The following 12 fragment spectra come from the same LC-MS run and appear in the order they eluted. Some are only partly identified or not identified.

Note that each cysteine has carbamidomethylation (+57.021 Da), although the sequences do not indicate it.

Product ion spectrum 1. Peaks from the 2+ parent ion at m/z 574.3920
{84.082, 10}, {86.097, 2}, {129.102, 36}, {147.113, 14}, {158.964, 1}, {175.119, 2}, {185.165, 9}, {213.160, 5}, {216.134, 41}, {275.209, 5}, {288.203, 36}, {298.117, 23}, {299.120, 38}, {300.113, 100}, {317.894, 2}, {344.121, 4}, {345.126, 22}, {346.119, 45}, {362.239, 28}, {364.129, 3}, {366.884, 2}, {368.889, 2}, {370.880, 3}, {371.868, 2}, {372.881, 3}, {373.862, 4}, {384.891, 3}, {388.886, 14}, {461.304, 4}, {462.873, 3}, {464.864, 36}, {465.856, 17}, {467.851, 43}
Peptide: unknown

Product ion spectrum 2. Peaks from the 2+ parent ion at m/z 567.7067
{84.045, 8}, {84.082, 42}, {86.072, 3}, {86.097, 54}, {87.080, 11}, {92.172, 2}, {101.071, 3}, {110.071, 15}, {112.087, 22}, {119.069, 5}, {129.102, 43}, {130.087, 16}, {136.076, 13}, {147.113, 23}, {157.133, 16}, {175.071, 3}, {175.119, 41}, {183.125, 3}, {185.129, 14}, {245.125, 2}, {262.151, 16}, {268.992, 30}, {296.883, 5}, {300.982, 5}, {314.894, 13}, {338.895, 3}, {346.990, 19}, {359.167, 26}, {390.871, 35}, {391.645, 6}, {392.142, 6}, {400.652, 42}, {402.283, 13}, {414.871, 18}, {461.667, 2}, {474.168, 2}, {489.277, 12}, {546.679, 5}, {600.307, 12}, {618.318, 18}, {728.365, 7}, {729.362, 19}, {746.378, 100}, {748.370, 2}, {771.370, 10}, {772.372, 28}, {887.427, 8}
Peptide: no reliable match

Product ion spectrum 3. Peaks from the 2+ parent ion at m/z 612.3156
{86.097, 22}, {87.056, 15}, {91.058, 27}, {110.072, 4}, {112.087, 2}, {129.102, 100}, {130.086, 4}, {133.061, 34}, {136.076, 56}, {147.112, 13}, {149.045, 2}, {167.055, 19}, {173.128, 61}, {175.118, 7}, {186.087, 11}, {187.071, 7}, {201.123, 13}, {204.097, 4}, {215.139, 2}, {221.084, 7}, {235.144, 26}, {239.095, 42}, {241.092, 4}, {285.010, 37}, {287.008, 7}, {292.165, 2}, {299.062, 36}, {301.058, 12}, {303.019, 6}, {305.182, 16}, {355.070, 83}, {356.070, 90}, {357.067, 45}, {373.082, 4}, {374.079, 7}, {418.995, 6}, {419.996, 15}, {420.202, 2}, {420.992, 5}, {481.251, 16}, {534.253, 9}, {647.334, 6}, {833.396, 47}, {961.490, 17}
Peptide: VYKGELNDGTK
Probability correct: 0.98
Theoretical neutral mass: 1222.6194 Da | Intensity explained: 37%
Annotation: L/I immonium 86.097, N immonium 87.056, y1-18 129.102, y1-17 130.086, Y immonium 136.076, y1 147.112, a2 235.144, y3 305.182, y4 420.202, y9(2+) 481.251, y5 534.253, y6 647.334, y8 833.396, y9 961.490

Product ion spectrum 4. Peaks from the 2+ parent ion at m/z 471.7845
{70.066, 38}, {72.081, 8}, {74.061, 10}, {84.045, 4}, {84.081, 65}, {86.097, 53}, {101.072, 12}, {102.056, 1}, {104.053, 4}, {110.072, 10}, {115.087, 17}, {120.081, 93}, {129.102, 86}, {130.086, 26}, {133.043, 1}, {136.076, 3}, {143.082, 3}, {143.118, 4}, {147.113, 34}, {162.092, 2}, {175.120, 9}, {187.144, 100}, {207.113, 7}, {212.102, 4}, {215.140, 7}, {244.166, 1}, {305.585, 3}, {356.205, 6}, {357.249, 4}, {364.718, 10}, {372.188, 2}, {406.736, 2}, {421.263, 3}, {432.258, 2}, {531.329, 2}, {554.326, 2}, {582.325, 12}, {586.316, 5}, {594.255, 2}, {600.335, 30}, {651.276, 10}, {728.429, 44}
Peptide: TLKEGGPLK
Probability correct: 0.85
Theoretical neutral mass: 941.5546 Da | Intensity explained: 73%
Annotation: P immonium 70.066, a1 74.061, E-18 immonium 84.045, K-17 immonium 84.081, L/I immonium 86.097, E immonium 102.056, y1-18 129.102, y1-17 130.086, y1 147.113, a2 187.144, GGP internal 212.102, b2 215.140, y7-17(2+) 356.205, y3 357.249, y7(2+) 364.718, KEGG internal 372.188, y8(2+) 421.263, y6-18 582.325, b6 586.316, y6 600.335, y7 728.429

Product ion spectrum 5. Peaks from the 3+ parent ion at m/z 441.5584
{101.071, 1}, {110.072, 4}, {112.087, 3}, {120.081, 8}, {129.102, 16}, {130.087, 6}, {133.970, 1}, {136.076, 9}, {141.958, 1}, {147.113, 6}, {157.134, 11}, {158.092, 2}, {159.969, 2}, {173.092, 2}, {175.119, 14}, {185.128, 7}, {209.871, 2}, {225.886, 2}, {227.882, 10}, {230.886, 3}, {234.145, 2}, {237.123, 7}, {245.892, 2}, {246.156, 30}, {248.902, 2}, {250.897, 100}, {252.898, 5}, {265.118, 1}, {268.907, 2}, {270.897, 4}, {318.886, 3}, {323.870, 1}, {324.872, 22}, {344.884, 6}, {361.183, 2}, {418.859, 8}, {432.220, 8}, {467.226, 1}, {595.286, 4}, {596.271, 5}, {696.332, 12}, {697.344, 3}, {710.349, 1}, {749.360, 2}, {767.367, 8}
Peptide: no peptide assigned

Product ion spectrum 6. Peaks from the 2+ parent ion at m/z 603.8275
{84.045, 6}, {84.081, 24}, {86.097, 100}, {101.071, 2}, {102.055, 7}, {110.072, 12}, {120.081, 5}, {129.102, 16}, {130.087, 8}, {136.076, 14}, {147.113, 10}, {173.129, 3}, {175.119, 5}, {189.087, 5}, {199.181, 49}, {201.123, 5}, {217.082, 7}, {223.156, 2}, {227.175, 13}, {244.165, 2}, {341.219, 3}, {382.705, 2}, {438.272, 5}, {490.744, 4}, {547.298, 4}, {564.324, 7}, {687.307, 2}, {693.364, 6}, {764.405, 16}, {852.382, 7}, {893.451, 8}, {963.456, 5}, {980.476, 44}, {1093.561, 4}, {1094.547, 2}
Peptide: LLSEAENRFK
Probability correct: 0.99
Theoretical neutral mass: 1205.6404 Da | Intensity explained: 87%
Annotation: E-18 immonium 84.045, K-17 immonium 84.081, L/I immonium 86.097, E immonium 102.055, F immonium 120.081, y1-18 129.102, y1-17 130.087, y1 147.113, LS-28 internal 173.129, SE-28 internal 189.087, a2 199.181, LS internal 201.123, SE internal 217.082, b2 227.175, y6(2+) 382.705, y8(2+) 490.744, y4-17 547.298, y4 564.324, y5 693.364, y6 764.405, y7 893.451, y8-17 963.456, y8 980.476, y9 1093.561

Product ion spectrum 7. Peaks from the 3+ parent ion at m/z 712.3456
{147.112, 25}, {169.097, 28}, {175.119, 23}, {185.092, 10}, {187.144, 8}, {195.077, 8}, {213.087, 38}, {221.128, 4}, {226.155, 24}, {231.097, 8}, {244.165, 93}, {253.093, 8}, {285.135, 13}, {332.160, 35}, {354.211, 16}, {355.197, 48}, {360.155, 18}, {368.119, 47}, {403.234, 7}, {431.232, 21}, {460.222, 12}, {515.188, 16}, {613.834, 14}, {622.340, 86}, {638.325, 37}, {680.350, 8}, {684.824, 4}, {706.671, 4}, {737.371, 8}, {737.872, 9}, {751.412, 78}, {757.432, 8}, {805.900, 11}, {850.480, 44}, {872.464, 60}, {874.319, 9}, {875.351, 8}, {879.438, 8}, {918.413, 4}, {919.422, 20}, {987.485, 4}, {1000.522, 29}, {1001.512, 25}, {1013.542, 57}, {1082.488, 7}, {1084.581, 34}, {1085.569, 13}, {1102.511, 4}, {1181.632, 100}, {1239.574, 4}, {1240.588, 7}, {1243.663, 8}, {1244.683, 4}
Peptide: ETFFHDDPLRDFKDQPK
Probability correct: 0.90
Theoretical neutral mass: 2134.0120 Da | Intensity explained: 40%
Annotation: y1 147.112, b2-18 213.087, y2-18 226.155, b2 231.097, y2 244.165, y3-18 354.211, y3-17 355.197, b3-18 360.155, HDD internal 368.119, FHDD internal 515.188, y10-17(2+) 613.834, y10(2+) 622.340, precursor-17(3+) 706.671, y12(2+) 737.371, y12(2+) isotope 737.872, PLRDFK internal 757.432, y13(2+) 805.900, y14(2+) 879.438, b10-18 1240.588, y10 1243.663

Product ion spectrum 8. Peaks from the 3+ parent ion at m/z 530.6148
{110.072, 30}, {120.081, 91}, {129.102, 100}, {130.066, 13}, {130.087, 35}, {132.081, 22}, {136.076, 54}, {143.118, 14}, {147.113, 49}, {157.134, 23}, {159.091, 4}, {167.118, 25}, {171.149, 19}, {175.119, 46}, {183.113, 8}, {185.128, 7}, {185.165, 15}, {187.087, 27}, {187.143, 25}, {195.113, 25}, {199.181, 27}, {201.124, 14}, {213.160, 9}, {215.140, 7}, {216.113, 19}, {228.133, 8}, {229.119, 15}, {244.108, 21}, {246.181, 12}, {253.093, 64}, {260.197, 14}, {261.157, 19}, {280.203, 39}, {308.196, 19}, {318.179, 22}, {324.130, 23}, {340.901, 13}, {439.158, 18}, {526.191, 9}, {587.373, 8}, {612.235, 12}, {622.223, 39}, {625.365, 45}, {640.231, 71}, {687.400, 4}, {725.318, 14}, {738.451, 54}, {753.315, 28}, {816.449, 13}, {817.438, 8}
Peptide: unassigned

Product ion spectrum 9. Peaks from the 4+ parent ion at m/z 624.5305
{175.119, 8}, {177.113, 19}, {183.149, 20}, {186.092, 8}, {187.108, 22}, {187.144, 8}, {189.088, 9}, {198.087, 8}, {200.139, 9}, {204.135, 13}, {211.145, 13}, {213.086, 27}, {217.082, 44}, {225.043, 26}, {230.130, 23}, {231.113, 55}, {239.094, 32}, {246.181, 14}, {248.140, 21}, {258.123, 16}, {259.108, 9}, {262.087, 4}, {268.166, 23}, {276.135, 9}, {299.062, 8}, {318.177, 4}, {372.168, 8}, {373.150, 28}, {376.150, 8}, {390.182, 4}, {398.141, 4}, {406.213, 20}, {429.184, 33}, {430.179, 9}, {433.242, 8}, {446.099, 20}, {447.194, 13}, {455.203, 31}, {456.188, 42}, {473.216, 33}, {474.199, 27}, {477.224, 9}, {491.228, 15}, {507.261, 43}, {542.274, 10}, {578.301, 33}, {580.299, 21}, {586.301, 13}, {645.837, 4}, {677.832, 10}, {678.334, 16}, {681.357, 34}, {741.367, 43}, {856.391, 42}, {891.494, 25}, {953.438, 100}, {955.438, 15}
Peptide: unknown

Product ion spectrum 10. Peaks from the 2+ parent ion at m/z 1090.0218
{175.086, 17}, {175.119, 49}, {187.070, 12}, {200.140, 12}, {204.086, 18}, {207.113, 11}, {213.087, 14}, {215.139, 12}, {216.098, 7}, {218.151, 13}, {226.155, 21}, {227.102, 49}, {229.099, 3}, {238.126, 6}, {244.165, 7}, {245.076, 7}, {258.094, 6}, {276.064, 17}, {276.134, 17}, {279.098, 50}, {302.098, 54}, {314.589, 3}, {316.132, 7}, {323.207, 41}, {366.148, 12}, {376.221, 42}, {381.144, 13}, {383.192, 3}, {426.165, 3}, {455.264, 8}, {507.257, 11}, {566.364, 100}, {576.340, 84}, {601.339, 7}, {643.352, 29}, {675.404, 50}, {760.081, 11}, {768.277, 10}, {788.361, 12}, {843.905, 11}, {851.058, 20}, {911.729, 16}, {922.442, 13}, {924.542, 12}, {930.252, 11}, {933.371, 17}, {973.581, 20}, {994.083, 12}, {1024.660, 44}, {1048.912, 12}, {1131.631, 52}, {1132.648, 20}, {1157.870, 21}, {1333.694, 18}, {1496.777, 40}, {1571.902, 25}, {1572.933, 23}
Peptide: unknown

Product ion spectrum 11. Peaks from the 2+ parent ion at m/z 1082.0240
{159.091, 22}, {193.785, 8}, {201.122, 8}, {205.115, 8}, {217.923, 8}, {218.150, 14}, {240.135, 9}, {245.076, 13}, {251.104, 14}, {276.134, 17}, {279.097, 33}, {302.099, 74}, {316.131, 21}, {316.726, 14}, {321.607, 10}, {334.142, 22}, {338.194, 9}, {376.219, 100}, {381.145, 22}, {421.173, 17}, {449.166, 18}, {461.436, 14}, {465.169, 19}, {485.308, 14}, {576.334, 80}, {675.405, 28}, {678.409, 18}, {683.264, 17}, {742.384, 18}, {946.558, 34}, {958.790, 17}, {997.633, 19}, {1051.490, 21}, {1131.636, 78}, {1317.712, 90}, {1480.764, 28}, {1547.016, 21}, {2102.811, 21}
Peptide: unknown

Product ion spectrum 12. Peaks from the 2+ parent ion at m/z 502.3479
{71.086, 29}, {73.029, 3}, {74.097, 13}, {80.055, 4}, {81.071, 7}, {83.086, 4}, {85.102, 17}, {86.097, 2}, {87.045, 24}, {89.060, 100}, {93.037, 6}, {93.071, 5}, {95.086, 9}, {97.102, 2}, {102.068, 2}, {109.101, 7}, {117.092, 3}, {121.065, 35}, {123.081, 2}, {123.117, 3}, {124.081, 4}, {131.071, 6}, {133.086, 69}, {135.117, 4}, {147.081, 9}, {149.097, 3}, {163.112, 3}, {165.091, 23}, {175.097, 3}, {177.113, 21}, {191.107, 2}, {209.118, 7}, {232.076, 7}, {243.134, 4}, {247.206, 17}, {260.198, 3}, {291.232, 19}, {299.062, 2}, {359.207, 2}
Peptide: no peptide assigned

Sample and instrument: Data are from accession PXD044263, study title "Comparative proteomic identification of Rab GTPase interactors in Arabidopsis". Organism of origin: Arabidopsis thaliana. Conditions of this sample: strain: Col-0; material: roots; treatment: naphthyl acetic acid; dose: 5 µM; time: 3 days after treatment (17 days growth); medium: 0.3x Murashige and Skoog, 1% sucrose, liquid; extract: anti-GFP co-immunoprecipitation of crosslinked microsomes. Protease used: trypsin. Data were collected on Q Exactive.